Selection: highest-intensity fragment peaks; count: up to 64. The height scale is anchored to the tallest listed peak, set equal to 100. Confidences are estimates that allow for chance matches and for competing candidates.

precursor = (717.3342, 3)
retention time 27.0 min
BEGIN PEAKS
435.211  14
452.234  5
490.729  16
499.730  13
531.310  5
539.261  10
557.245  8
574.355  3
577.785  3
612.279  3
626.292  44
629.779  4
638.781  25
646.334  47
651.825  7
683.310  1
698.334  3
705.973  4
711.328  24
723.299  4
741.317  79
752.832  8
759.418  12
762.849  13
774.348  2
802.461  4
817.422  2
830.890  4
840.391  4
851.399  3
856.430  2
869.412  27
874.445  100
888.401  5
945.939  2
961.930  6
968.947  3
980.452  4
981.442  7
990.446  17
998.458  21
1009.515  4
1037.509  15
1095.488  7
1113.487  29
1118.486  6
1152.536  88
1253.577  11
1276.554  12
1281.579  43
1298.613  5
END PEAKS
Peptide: (cam)-RIGFDLDYDEKDSSYNR - moderate, 65%; else RIGFD(cam)LDYDEKDSSYNR - very weak, 5%; else anything else - very weak, 30%
Localization is not certain.
Precursor neutral mass: 2148.981 Da
Fragment matches, taking the likeliest candidate: 435.211 is y7 2+, 490.729 is y8-H2O 2+, 499.730 is y8 2+, 531.310 is b4, 539.261 is y4, 557.245 is y9 2+, 626.292 is y5, 629.779 is y10-H2O 2+, 638.781 is y10 2+, 646.334 is b5, 711.328 is precursor-H2O 3+, 723.299 is y6-H2O, 741.317 is y6, 752.832 is y12 2+, 759.418 is b6, 762.849 is b12 2+, 851.399 is y7-H2O, 856.430 is b7-H2O, 869.412 is y7, 874.445 is b7, 968.947 is y16 2+, 980.452 is y8-H2O, 981.442 is y8-NH3, 998.458 is y8, 1009.515 is a8, 1037.509 is b8, 1095.488 is y9-H2O, 1113.487 is y9, 1152.536 is b9, 1253.577 is a10, 1276.554 is y10, 1281.579 is b10

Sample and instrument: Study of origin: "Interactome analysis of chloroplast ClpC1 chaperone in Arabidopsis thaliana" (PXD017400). The analysed material came from Arabidopsis thaliana. Experimental condition: material: rosette leaf, StrepTactin affinity eluate. Digest: trypsin. Data were collected on Q Exactive.